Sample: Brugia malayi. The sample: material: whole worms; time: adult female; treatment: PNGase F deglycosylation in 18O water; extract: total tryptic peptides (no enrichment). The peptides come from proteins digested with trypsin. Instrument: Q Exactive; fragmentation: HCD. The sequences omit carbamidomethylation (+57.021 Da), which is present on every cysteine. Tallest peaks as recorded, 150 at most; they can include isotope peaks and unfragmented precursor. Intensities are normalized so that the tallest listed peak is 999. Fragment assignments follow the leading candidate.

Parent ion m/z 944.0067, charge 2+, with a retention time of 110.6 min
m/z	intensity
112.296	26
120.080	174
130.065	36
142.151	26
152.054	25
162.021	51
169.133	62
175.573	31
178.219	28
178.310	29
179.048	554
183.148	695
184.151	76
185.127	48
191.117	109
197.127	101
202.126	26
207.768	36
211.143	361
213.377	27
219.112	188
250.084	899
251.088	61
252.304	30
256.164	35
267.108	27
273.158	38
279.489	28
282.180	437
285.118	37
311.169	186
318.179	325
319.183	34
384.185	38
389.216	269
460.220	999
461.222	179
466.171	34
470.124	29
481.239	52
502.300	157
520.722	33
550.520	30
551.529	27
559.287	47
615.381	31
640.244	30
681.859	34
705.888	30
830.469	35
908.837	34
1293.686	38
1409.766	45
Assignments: Imm-F at 120.08; PV-CO internal at 169.13; y1 at 179.05; PI-CO internal at 183.15; PI-CO internal M+1 at 184.15; AI internal at 185.13; a2 at 191.12; PV internal at 197.13; PI internal at 211.14; b2 at 219.11; y2 at 250.08; y2 M+1 at 251.09; PIA internal at 282.18; NPV internal at 311.17; b3 at 318.18; b3 M+1 at 319.18; b4 at 389.22; y4 at 460.22; y4 M+1 at 461.22; b5 at 502.30; y5 at 559.29; b6 at 615.38; b8 at 830.47; b14-H2O at 1409.77
Best match: AFVAIITNPVNSTVPIAC (99%)
Formula: C85H139N21O25S | Backbone bonds with an ion: 10 of 17 | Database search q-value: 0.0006 | Taxon: Brugia malayi | Precursor neutral mass: 1885.999 Da